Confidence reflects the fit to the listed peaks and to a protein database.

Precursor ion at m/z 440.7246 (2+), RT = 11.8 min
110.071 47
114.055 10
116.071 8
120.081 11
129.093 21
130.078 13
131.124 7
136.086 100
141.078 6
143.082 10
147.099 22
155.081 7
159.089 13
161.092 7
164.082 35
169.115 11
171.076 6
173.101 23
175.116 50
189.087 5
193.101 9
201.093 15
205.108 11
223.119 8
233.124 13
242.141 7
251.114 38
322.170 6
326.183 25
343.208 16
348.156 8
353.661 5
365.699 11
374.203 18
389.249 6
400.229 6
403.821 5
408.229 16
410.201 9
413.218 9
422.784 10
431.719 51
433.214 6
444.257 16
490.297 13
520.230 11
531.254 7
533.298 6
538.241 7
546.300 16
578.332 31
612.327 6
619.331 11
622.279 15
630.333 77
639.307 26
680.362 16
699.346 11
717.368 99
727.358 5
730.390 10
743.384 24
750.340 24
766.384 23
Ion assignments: 175.116: y1 +R, 343.208: y3 +PA, 444.257: y4 +T, 630.333: y5 +W, 717.368: y6 +S, 164.082: b1 +(+26)-H, 251.114: b2 +S, 538.241: b4 +WT, 326.183: y3-NH3, 612.327: y5-H2O, 520.230: b4-H2O, 136.086: a1, 223.119: a2, 431.719: parent-H2O 2+, 110.071: imm. H
Likeliest peptide: (+26)-HSWTPAR
Estimated probability: 0.85
Alternative assignments: n/a
PTMs: an acetaldehyde adduct on the N-terminus
Cleavages seen: 5 of 6
Observed mass: 879.435 Da
Residues whose order the peaks leave open: P5-A6

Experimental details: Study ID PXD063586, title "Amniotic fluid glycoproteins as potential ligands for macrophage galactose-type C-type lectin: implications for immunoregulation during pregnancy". Source organism: Homo sapiens. The sample: material: amniotic fluid. Proteolysis: trypsin. Data were collected on Orbitrap Exploris 480.